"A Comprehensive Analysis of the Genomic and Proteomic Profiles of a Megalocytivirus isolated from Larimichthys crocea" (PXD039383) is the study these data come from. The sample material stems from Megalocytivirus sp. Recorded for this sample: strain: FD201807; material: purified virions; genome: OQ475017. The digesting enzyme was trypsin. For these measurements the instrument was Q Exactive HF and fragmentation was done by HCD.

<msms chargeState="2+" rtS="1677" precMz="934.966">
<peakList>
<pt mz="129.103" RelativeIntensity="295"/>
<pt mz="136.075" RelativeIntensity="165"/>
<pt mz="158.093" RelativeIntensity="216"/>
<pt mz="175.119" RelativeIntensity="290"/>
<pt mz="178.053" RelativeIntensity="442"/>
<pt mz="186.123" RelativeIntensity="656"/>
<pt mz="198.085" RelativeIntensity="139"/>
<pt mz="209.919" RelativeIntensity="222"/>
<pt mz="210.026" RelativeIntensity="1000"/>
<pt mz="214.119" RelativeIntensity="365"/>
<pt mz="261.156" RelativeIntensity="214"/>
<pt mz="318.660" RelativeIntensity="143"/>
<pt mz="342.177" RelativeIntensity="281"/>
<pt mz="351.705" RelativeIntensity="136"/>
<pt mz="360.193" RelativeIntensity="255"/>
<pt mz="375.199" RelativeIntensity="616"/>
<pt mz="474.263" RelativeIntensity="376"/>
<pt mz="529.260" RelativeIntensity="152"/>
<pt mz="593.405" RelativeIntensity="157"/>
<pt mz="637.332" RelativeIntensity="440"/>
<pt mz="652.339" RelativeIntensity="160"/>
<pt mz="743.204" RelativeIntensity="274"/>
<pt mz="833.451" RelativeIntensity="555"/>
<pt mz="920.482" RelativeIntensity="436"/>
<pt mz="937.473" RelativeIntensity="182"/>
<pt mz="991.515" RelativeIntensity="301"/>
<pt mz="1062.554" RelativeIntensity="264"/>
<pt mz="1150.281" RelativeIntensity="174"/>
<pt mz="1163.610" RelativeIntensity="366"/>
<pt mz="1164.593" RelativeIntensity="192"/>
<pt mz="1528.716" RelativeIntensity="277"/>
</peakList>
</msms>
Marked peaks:
261.156  y2 +NK
375.199  y3 +N
474.263  y4 +V
637.332  y5 +Y
833.451  y7 +PV
920.482  y8 +S
991.515  y9 +A
1062.554  y10 +A
1163.610  y11 +T
214.119  b2 +NV
342.177  b3 +Q
129.103  y1-H2O
186.123  a2
360.193  internal PVY
136.075  Imm-Y
Putative IDs:
#1 NVQSNYTAASPVYVNNK - 99%
Monoisotopic mass: 1867.9064 Da
Share of listed intensity explained: 57%
Bonds covered: 11 of 16
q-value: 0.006